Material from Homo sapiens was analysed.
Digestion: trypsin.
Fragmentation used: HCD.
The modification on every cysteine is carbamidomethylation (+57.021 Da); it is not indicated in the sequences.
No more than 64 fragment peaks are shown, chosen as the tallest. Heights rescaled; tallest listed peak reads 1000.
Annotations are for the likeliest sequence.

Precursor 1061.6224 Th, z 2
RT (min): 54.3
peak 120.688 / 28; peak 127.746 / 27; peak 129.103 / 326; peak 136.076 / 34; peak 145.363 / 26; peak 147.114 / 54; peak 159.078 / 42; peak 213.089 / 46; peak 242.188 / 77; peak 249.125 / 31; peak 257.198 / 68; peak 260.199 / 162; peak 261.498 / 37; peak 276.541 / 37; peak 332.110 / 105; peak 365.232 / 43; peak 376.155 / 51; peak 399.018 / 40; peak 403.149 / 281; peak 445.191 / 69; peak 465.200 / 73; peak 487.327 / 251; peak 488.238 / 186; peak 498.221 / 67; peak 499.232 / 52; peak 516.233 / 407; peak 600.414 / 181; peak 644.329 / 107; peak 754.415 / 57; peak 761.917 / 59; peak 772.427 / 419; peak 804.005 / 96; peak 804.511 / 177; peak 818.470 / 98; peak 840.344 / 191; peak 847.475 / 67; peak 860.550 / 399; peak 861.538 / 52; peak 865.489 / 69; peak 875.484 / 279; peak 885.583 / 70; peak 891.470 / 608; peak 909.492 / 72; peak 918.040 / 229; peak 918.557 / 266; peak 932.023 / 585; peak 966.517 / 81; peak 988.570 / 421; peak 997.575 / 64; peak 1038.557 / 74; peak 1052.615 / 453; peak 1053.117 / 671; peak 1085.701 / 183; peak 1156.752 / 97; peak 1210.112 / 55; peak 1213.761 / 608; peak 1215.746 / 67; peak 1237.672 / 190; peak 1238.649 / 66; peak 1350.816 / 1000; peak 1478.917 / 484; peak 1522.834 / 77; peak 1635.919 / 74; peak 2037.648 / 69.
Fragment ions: y_1 at 147.114; y_2 at 260.199; y_5 at 487.327; y_6 at 600.414; y_9 at 885.583; y_11 at 1085.701; y_13 at 1213.761; y_14 at 1350.816; y_15 at 1478.917; y_16^2 at 804.005; y_17^2 at 860.550; b_2 at 159.078; b_4 at 403.149; b_5 at 516.233; b_6 at 644.329; b_7 at 772.427; b_8 at 909.492; b_12 at 1237.672; b_15 at 1522.834; b_15^2 at 761.917; b_16 at 1635.919; b_16^2 at 818.470; b_18^2 at 875.484; b_19^2 at 932.023; b_20^2 at 988.570; y_1-H2O at 129.103; y_2-H2O at 242.188; b_5-H2O at 498.221; b_7-H2O at 754.415; b_8-H2O at 891.470; a_5 at 488.238; p-H2O^2 at 1052.615; p-NH3^2 at 1053.117; internal KK at 257.198; internal SED at 332.110; y_16^2 isotope at 804.511
Best match: ASEDLKKHGATVLTALGGILK [secure]
Mods: none
Elemental formula: C94H164N26O29
Calculated mass: 2121.2158 Da
Matched intensity: 82%
Cleavages seen: 13 of 20
Residues the ladder does not order: A1-S2, E3-D4, G9-A10, T11-V12, L13-A15